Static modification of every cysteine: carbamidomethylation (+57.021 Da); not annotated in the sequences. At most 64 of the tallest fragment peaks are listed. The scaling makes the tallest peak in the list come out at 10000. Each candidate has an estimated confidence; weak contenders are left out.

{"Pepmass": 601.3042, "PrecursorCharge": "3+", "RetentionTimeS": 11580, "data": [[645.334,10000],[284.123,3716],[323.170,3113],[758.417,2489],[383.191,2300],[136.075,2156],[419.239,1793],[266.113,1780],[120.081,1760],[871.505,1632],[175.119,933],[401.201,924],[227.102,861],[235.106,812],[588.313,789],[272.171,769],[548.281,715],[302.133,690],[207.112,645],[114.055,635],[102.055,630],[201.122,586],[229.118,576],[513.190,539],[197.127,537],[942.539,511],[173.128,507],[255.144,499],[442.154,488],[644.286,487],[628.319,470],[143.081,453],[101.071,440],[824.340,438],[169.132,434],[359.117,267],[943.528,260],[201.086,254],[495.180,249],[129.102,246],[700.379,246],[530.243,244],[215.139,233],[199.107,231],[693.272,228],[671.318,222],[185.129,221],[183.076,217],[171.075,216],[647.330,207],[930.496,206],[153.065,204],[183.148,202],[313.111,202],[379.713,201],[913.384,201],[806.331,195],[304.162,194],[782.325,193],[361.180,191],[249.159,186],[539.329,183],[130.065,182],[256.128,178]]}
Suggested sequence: [Acetyl]-ASTVEGGDTALLPEFPR
Match confidence: very high, 99%
Modified residues: acetylation on the N-terminus
Chemical formula: C79H124N20O28
Calculated mass: 1800.8894 Da
Error: +0.8 ppm
Explained intensity: 72%
Backbone bonds with an ion: 14 of 16
Protein match: Peroxisomal acyl-coenzyme A oxidase 3 (ACOX3, O15254)
Fragment ions: [(645.334, "y5+"), (284.123, "b3-H2O+"), (323.170, "y5++"), (758.417, "y6+"), (383.191, "b4-H2O+"), (419.239, "y3+"), (120.081, "imm(F)"), (871.505, "y7+"), (175.119, "y1+"), (401.201, "b4+"), (227.102, "int(PE)"), (272.171, "y2+"), (548.281, "y4+"), (302.133, "b3+"), (114.055, "b1+"), (102.055, "imm(E)"), (201.122, "int(TV)"), (229.118, "int(VE)"), (942.539, "y8+"), (173.128, "int(TV-CO)"), (255.144, "y2-NH3+"), (644.286, "b7+"), (359.117, "int(EGGD)"), (201.086, "b2+"), (530.243, "b5+"), (199.107, "int(PE-CO)"), (185.129, "int(AL)"), (183.076, "b2-H2O+"), (379.713, "y6++"), (913.384, "b10-H2O+")]

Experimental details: The biological material was derived from Homo sapiens. Recorded for this sample: material: colorectal tissue, microdissected cells (FFPE); clinical group: normal mucosa. The protein sample was treated with trypsin for digestion. Fragmentation method: HCD.